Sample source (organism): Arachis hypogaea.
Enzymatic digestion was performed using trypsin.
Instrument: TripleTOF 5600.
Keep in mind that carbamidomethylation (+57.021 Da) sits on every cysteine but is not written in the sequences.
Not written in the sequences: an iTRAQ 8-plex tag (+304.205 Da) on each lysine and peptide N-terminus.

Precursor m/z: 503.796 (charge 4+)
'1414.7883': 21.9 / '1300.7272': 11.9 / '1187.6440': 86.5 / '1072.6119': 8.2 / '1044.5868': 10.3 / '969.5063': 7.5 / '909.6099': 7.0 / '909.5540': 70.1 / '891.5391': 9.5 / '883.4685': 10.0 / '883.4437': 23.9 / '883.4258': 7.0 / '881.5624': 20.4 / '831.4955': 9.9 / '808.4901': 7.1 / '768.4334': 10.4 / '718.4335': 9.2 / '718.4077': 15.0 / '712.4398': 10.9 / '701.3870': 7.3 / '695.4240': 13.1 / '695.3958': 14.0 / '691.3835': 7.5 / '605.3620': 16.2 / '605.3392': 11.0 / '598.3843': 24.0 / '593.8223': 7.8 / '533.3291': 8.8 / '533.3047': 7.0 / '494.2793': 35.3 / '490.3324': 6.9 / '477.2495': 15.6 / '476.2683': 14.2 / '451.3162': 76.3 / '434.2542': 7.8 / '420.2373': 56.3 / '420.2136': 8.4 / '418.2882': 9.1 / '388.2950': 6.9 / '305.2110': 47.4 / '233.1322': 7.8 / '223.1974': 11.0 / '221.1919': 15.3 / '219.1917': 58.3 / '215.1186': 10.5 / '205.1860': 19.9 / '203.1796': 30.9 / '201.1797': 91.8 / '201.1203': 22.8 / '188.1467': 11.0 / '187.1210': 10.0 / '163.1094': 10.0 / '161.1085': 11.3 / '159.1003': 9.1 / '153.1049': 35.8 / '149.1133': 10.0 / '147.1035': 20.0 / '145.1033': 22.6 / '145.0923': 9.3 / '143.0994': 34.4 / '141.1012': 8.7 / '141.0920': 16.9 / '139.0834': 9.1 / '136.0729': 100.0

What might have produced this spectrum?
{"DGKYDLNFK": 0.99}

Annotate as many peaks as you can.
451.3162 (y1 +K), 598.3843 (y2 +F), 420.2373 (b1 +D), 909.5540 (b3 +GK), 1072.6119 (b4 +Y), 1187.6440 (b5 +D), 1300.7272 (b6 +L), 695.3958 (y3-NH3), 808.4901 (y4-NH3), 891.5391 (b3-H2O), 881.5624 (a3), 136.0729 (imm(Y)), 305.2110 (whole tag)

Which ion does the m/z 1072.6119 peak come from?
m/z 1072.6119 is assigned as b4, that is, the first 4 residues (DGKY), charge 1+.

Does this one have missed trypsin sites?
1 missed, following K3.